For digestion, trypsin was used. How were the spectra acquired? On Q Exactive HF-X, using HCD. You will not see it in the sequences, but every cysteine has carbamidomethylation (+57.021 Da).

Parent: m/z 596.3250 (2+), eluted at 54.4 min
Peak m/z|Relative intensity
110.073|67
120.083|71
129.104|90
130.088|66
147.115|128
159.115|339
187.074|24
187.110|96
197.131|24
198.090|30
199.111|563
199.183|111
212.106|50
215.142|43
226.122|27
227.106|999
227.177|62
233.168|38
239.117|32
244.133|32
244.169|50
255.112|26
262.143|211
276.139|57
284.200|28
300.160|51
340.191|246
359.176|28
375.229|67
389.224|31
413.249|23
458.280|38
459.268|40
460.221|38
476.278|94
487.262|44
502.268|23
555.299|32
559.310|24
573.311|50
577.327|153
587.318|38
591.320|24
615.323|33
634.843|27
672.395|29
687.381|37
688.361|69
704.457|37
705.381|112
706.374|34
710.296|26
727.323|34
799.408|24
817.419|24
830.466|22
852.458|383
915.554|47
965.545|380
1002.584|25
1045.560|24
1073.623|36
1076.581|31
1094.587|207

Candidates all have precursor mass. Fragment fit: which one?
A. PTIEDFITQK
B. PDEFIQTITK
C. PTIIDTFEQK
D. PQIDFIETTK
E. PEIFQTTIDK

E.

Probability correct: 0.99
Identified fragments:
147.115  y1
262.143  y2
375.229  y3
476.278  y4
577.327  y5
705.381  y6
852.458  y7
965.545  y8
1094.587  y9
227.106  b2
340.191  b3
487.262  b4
615.323  b5
817.419  b7
129.104  y1-H2O
130.088  y1-NH3
244.133  y2-H2O
687.381  y6-H2O
688.361  y6-NH3
1076.581  y9-H2O
799.408  b7-H2O
199.111  a2
459.268  a4
587.318  precursor-H2O 2+
197.131  internal-TI-H2O
215.142  internal-TI
276.139  internal-FQ
389.224  internal-IFQ
120.083  imm. F